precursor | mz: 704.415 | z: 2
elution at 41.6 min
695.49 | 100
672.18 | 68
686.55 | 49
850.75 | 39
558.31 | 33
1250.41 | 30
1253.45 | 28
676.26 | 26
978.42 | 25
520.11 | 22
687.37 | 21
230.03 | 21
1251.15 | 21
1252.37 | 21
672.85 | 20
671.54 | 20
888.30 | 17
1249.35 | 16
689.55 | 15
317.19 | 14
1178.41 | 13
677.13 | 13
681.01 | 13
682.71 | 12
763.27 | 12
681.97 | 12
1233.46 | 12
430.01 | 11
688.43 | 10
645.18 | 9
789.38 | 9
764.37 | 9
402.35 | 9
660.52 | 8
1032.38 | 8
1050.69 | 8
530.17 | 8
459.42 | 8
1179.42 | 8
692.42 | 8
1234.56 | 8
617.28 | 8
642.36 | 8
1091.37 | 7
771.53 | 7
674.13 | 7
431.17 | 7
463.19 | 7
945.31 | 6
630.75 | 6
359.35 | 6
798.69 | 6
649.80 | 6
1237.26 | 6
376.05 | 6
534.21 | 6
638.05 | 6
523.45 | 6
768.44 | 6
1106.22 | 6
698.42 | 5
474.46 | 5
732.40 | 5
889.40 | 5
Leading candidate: [+229.1629]-SLQSSGVGSK[+229.1629] (secure)
Modified residues: a TMT 6/10/11-plex tag on the N-terminus and a TMT 6/10/11-plex tag on K10 | Chemical formula: C54[13C]8H108N14[15N]2O20 | Theoretical neutral mass: 1406.8135 Da | Intensity explained: 42% | Cleavages seen: 9 of 9 | Taxon: Mus musculus | Termini: one end was not made by the enzyme | Order not fixed by the main ion series: none
Peaks accounted for: 695.49 parent-H2O 2+, 850.75 y7, 558.31 b3, 676.26 y5, 978.42 y8, 520.11 y3, 888.30 b7, 317.19 b1, 677.13 y5 iso1, 763.27 y6, 430.01 b2, 645.18 b4, 789.38 b6, 402.35 a2, 1032.38 b9, 530.17 a3, 617.28 a4, 1091.37 y9, 463.19 y2, 945.31 b8, 376.05 y1, 732.40 b5, 889.40 b7 iso1

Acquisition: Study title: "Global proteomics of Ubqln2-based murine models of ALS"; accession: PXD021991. Species in the dataset: Homo sapiens and Mus musculus. Sample conditions: material: hippocampus; tmt channels: Ubqln2 knockout and wild type littermates mixed; method: TMT10-plex SPS-MS3, Orbitrap Fusion; fraction: 10. Cleaved with trypsin. The fragmentation method was CID. Fragment tolerance: 0.5 m/z.